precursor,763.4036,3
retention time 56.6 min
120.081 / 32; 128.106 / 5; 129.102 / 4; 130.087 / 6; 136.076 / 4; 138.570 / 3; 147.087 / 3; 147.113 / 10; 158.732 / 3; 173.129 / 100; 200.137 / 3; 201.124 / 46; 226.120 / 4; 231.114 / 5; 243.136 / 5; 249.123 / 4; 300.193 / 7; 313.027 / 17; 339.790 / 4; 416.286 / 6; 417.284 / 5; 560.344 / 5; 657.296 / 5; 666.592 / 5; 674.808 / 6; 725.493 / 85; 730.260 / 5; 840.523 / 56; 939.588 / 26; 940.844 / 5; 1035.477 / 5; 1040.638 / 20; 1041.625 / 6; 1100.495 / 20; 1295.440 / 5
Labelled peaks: {"147.113": "y1", "416.286": "y4", "725.493": "y7", "840.523": "y8", "939.588": "y9", "1040.638": "y10", "201.124": "b2", "300.193": "b3", "1100.495": "b10", "674.808": "b12^2", "129.102": "y1-H2O", "130.087": "y1-NH3", "200.137": "y4-NH3^2", "173.129": "a2", "231.114": "int(FT-H2O)", "249.123": "int(FT)", "120.081": "immonium F"}
ID: SIVNGDRDNEFTVDPVLGLVK as its M+1 isotope
Match probability: 90%
Other possibilities: none found
Modified residues: none | Formula: C100H163N27O34 | Intensity explained: 82% | Protein match: Protocadherin Fat 3 (FAT3, Q8TDW7) | Position in protein: 3379-3399 | Taxon: Homo sapiens

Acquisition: Sample: Homo sapiens. The experiment used HCD for fragmentation.